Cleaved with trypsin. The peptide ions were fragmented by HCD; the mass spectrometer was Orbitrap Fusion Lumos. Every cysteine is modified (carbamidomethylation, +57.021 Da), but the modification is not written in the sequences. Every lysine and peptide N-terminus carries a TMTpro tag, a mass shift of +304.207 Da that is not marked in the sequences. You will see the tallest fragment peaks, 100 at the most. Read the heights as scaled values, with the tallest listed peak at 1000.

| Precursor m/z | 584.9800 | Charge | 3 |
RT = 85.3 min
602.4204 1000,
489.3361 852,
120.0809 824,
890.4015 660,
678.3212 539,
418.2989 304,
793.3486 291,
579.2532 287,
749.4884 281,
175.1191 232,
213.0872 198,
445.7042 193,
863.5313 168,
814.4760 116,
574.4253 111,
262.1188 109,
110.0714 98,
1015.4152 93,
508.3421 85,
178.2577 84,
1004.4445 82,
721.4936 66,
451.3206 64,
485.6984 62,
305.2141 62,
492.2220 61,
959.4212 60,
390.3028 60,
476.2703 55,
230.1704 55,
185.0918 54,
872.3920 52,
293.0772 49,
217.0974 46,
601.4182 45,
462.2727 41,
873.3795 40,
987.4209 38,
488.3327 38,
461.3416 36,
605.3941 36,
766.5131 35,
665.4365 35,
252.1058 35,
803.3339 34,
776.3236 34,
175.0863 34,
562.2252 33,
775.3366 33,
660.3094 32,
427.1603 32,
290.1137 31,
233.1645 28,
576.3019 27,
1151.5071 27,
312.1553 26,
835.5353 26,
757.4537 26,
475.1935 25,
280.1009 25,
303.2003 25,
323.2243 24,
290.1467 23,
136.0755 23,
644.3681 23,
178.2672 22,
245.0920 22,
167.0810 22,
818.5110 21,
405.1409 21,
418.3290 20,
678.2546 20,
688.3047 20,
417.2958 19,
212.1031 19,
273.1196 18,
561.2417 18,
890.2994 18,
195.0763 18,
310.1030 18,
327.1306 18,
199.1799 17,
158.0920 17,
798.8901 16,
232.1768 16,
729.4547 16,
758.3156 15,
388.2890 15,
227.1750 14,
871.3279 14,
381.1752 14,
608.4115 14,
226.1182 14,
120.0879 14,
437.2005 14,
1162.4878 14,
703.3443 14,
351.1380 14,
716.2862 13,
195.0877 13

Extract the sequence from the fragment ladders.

Precursor m/z 584.9800 at 3+ works out to 1751.918 Da neutral mass.

y series (read from the C-terminus; start 19.018, water plus a proton):
y1 175.1191: +156.1013 = R
y2 290.1467: +115.0276 = D
y 492.2220: +202.0753 = maybe A + M, or D + S; order not shown
y 579.2532: +87.0312 = S
y 678.3212: +99.0680 = V
y 793.3486: +115.0274 = D
y 890.4015: +97.0529 = P
y 1004.4445: +114.0430 = N
y 1151.5071: +147.0626 = F
Subtracting the last y ion from MH+: 601.42 = a gap (residues unknown)

b series (read from the N-terminus; start 1.007, a proton):
b1 418.2989: +417.2916 = L/I with the terminal +304.21
b2 489.3361: +71.0372 = A
b3 602.4204: +113.0843 = L/I
b4 749.4884: +147.0680 = F
b5 863.5313: +114.0429 = N

That gives LALFNPDVS<gap 202.0753>DR; these steps do not settle the rest. Mass does not tell L from I, so L stands for either.

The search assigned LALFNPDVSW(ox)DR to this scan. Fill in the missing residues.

W(ox) weighs 202.074, for the gap of 202.0753.
Its calculated mass is 1751.917 Da, and the precursor gives 1751.918.

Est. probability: 0.90
Fragment matches: 120.08 (immonium F); 158.09 (y1-NH3); 175.12 (y1); 185.09 (PD-CO internal); 212.10 (NP internal); 213.09 (PD internal); 262.12 (FN internal); 273.12 (y2-NH3); 290.11 (SW(ox) internal); 290.15 (y2); 305.21 (whole tag); 312.16 (PDV internal); 327.13 (NPD internal); 390.30 (a1); 405.14 (SW(ox)D internal); 418.30 (b1); 445.70 (y7 2+); 461.34 (a2); 475.19 (y3-NH3); 489.34 (b2); 492.22 (y3); 561.24 (y4-H2O); 562.23 (y4-NH3); 574.43 (a3); 579.25 (y4); 602.42 (b3); 660.31 (y5-H2O); 678.32 (y5); 716.29 (PDVSW(ox)D internal); 721.49 (a4); 749.49 (b4); 775.34 (y6-H2O); 776.32 (y6-NH3); 793.35 (y6); 835.54 (a5); 863.53 (b5); 872.39 (y7-H2O); 873.38 (y7-NH3); 890.40 (y7); 987.42 (y8-NH3); 1004.44 (y8); 1151.51 (y9)